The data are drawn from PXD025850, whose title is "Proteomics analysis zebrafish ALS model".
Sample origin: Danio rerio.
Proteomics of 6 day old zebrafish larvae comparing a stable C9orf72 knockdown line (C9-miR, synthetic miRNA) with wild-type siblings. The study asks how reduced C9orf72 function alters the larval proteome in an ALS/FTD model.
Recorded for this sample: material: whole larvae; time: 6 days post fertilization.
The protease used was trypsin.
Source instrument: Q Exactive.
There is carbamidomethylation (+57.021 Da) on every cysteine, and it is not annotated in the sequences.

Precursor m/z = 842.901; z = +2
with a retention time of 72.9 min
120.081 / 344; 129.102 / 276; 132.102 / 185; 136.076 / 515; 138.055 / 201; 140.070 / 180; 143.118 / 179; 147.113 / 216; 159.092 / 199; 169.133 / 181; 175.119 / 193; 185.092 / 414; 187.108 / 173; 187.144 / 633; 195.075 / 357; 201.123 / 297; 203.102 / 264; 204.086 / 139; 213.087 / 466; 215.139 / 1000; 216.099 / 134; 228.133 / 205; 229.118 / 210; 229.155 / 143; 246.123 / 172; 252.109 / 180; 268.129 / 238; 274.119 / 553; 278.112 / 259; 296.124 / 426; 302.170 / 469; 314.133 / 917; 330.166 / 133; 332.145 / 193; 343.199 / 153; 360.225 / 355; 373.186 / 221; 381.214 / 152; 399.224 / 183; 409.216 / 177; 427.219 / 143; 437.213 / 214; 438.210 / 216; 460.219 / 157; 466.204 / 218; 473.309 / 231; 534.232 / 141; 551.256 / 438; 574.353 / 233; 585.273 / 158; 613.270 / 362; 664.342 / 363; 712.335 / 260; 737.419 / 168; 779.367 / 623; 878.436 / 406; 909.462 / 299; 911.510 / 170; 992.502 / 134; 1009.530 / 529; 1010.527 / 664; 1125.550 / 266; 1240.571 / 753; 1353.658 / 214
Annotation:
| m/z | ion |
|---|---|
| 147.113 | y1 +K |
| 360.225 | y3 +NV |
| 473.309 | y4 +L |
| 574.353 | y5 +T |
| 737.419 | y6 +Y |
| 909.462 | y8 +GD |
| 1010.527 | y9 +T |
| 1125.550 | y10 +D |
| 1240.571 | y11 +D |
| 1353.658 | y12 +I |
| 332.145 | b3 +ETT |
| 129.102 | y1-H2O |
| 229.155 | y2-NH3 |
| 343.199 | y3-NH3 |
| 992.502 | y9-H2O |
| 213.087 | b2-H2O |
| 314.133 | b3-H2O |
| 427.219 | b4-H2O |
| 203.102 | a2 |
| 330.166 | internal TID |
| 136.076 | immonium Y |
Potential peptides:
* ETTIDDTGDYTLNVK (high)
Mods: none
Formula: C71H113N17O30
Matched intensity: 35%
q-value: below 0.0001
Organism: Danio rerio
Measured neutral mass: 1683.787 Da